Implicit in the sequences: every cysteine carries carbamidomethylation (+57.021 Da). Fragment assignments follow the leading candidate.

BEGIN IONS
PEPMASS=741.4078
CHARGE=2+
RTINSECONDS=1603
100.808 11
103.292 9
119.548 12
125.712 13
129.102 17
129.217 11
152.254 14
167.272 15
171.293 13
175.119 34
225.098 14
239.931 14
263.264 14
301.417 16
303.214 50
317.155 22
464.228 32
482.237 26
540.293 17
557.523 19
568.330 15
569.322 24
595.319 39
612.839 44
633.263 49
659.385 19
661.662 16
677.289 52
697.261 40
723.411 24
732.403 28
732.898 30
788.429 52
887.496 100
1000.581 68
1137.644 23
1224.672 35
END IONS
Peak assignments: y1 = 175.119; y2 = 303.214; y5 = 659.385; y6 = 788.429; y7 = 887.496; y8 = 1000.581; y9 = 1137.644; y9++ = 569.322; y10 = 1224.672; y10++ = 612.839; b5 = 482.237; b6 = 595.319; b5-H2O = 464.228; p-H2O++ = 732.403; p-NH3++ = 732.898; int(SH) = 225.098
Top candidate: ASVSHLVENIEKR
Confidence in the match: 99%
Mods: none; Formula: C63H108N20O21; Theoretical neutral mass: 1480.7998 Da; Bonds covered: 8 of 12; Neutral mass: 1480.801 Da

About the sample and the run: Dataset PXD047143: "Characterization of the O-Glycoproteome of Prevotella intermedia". Species: Prevotella intermedia ATCC 25611 = DSM 20706. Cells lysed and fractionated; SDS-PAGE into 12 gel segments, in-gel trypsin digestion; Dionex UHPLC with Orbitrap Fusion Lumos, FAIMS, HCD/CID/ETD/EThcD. Conditions of this sample: strain: ATCC 25611. Proteolysis: trypsin. Instrument used: Orbitrap Fusion Lumos.